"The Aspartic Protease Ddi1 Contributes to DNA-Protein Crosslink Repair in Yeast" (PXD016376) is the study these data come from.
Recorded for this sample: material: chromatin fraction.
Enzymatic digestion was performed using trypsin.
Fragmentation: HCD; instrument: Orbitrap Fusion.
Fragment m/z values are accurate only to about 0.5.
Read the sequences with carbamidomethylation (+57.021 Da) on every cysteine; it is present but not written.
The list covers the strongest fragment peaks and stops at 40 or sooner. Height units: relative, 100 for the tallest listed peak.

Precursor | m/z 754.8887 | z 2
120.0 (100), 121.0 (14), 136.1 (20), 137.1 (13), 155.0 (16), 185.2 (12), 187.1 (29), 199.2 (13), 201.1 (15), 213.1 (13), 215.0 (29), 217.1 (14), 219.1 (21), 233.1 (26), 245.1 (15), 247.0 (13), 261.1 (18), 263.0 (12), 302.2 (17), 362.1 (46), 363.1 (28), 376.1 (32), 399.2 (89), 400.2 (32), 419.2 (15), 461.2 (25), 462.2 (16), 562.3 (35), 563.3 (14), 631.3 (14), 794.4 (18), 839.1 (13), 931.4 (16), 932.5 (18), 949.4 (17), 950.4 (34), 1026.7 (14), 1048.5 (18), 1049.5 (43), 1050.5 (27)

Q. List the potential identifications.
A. VDFVVCNLYPFK[Label:13C(6)15N(2)] - 99%

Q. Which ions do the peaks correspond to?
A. 155.0 -> y1; 302.2 -> y2; 399.2 -> y3; 562.3 -> y4; 949.4 -> y7; 1048.5 -> y8; 215.0 -> b2; 362.1 -> b3; 461.2 -> b4; 931.4 -> y7-18; 932.5 -> y7-17; 187.1 -> a2; 120.0 -> immonium F; 136.1 -> immonium Y; 400.2 -> y3 iso1; 563.3 -> y4 iso1

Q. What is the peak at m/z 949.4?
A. The peak at m/z 949.4 is assigned to y7, which represents the last 7 residues (CNLYPFK), charge 1+.

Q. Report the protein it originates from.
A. Bifunctional purine biosynthesis protein ADE16 (ADE16, P54113), residues 97 to 108.

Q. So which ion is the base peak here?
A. The ion at m/z 120.0 is immonium F, corresponding to the immonium ion of phenylalanine.

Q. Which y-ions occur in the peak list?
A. y1, y2, y3, y4, y7 and y8.